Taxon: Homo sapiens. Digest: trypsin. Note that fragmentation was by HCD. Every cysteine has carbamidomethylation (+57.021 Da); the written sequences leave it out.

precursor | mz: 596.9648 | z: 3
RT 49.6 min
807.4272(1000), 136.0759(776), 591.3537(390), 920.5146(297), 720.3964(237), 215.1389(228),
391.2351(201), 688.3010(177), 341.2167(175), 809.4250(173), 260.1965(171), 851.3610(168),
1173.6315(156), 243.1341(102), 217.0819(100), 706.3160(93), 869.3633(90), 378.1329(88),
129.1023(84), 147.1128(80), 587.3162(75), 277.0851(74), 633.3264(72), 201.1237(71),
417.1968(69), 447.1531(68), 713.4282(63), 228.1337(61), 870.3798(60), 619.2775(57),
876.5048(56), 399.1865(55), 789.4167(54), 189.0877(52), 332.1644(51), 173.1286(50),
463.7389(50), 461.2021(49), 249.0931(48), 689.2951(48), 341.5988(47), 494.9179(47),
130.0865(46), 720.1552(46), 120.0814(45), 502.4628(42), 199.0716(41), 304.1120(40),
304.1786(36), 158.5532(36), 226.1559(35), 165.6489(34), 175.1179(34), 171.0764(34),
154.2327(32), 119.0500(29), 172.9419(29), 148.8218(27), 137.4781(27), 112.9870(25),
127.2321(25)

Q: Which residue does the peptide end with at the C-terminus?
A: Lysine (K)

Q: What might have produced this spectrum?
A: {"AGITM[Oxidation]ESYLSESLMLK": "confident, 99%"}

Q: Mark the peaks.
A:
129.10	y1-H2O
130.09	y1-NH3
136.08	imm. Y
147.11	y1
173.13	internal-LS-CO
189.09	internal-ES-CO
199.07	internal-ES-H2O
201.12	internal-LS
215.14	internal-IT
217.08	internal-ES
260.20	y2
277.09	internal-M[Oxidation]E
304.11	internal-SES
332.16	internal-SLM
378.13	internal-TM[Oxidation]E
391.24	y3
417.20	internal-LSES
591.35	y5
619.28	b6
688.30	b7-H2O
706.32	b7
720.40	y6
789.42	y7-H2O
807.43	y7
851.36	b8-H2O
869.36	b8
920.51	y8

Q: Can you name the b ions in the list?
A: b6, b7 and b8.

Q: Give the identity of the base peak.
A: The peak at m/z 807.4272 is y7: the last 7 residues (SESLMLK), charge 1+.

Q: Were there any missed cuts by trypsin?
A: Count: 0.